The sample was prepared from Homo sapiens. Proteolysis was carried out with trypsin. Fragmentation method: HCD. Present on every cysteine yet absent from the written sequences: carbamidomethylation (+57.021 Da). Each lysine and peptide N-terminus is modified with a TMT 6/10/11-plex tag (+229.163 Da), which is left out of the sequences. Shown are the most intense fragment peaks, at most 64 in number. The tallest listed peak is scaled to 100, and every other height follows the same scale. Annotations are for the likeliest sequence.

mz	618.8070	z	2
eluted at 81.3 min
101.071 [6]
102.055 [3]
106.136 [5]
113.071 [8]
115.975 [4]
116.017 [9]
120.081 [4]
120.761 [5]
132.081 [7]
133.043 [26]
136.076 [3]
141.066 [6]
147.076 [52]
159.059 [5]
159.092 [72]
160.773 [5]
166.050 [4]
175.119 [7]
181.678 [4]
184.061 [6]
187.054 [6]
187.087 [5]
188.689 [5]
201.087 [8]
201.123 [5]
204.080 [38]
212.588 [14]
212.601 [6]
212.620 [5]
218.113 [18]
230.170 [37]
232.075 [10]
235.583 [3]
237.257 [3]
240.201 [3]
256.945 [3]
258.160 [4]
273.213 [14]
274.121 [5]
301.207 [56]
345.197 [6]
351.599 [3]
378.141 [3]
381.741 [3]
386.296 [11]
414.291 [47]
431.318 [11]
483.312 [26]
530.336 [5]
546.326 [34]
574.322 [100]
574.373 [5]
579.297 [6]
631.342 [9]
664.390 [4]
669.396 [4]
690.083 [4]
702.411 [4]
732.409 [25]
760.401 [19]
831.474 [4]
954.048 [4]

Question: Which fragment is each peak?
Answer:
imm Q: 101.071
imm C(cam): 133.043
y1: 147.076
imm W: 159.092
y2-NH3: 201.087
internal CA-CO: 204.080
y2: 218.113
whole tag: 230.170
internal CA: 232.075
a1: 273.213
internal LC: 274.121
b1: 301.207
y3: 378.141
a2: 386.296
b2: 414.291
a3: 546.326
b3: 574.322
a4: 732.409
b4: 760.401

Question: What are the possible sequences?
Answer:
#1 ALCWVCAQ [near certain]

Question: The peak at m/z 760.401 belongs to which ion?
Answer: m/z 760.401 represents b4, namely the first 4 residues (ALCW), charge 1+.

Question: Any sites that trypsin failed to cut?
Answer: Missed cleavages: none.

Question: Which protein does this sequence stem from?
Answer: E3 ubiquitin-protein ligase TRIM21 (TRIM21, P19474), residues 109 to 116.